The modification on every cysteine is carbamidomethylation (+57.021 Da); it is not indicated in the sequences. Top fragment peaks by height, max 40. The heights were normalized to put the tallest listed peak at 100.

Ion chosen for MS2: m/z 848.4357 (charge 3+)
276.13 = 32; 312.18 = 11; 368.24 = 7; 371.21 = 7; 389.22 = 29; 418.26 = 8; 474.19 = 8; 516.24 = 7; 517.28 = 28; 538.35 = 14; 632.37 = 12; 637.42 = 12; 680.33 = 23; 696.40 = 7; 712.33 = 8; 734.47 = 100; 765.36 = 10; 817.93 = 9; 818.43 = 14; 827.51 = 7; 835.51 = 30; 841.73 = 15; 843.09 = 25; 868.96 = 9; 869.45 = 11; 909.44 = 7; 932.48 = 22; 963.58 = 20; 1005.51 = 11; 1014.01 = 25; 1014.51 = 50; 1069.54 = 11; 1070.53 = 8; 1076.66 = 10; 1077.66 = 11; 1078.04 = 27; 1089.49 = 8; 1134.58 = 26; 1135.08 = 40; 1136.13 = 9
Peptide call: FQLQYQTEEQGT(fo)LNTPVIIHR
Conf.: moderate, 75%
Not ruled out: none of these (very weak, 25%)
Explained peaks:
276.13 = 32 "b2"; 312.18 = 11 "y2"; 368.24 = 7 "unassigned"; 371.21 = 7 "b3-H2O"; 389.22 = 29 "b3"; 418.26 = 8 "y7 2+"; 474.19 = 8 "unassigned"; 516.24 = 7 "unassigned"; 517.28 = 28 "b4"; 538.35 = 14 "y4"; 632.37 = 12 "unassigned"; 637.42 = 12 "y5"; 680.33 = 23 "b5"; 696.40 = 7 "unassigned"; 712.33 = 8 "unassigned"; 734.47 = 100 "y6"; 765.36 = 10 "unassigned"; 817.93 = 9 "y14 2+"; 818.43 = 14 "y14 2+ 13C"; 827.51 = 7 "unassigned"; 835.51 = 30 "y7"; 841.73 = 15 "unassigned"; 843.09 = 25 "unassigned"; 868.96 = 9 "unassigned"; 869.45 = 11 "unassigned"; 909.44 = 7 "b7"; 932.48 = 22 "y16 2+"; 963.58 = 20 "unassigned"; 1005.51 = 11 "y17-NH3 2+"; 1014.01 = 25 "y17 2+"; 1014.51 = 50 "y17 2+ 13C"; 1069.54 = 11 "y18-NH3 2+"; 1070.53 = 8 "unassigned"; 1076.66 = 10 "unassigned"; 1077.66 = 11 "unassigned"; 1078.04 = 27 "y18 2+"; 1089.49 = 8 "unassigned"; 1134.58 = 26 "y19 2+"; 1135.08 = 40 "y19 2+ 13C"; 1136.13 = 9 "unassigned"

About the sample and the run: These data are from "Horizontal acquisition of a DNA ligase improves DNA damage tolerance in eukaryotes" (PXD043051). Origin (species): Adineta vaga. Sample details: material: whole animal soluble protein extract. Proteins were subjected to digestion with trypsin. These spectra were measured on timsTOF Pro.